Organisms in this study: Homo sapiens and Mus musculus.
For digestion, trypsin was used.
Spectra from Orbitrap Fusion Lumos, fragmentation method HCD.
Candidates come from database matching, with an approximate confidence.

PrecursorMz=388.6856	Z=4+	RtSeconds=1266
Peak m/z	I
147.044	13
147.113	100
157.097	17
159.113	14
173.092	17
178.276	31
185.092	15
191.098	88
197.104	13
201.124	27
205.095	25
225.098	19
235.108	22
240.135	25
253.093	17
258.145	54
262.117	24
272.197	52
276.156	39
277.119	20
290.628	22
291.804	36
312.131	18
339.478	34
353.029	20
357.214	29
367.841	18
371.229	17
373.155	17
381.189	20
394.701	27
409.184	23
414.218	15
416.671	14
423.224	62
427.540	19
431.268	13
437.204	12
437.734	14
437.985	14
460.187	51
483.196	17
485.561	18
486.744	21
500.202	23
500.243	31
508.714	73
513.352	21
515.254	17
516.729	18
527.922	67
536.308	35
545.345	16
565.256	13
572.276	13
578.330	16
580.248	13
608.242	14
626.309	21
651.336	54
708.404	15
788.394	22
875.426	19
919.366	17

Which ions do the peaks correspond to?
147.113  y1
508.714  b10 2+
423.224  y3
258.145  y2-H2O
651.336  y5
276.156  y2
536.308  y4
339.478  b10 3+
394.701  y6 2+
205.095  b4 2+
262.117  b5 2+
409.184  b4
500.202  b10-NH3 2+
290.628  b6 2+
788.394  y6
486.744  y8 2+
277.119  internal-FE
381.189  a4
875.426  y7
225.098  internal-SH
427.540  y11 3+
485.561  y13 3+
312.131  internal-SSH
157.097  a2
253.093  internal-HD
515.254  y9 2+
185.092  b2
197.104  internal-SH-CO
572.276  y10 2+
580.248  b6
565.256  b11 2+

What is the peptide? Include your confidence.
PSSHNGPSHDIFEK 99%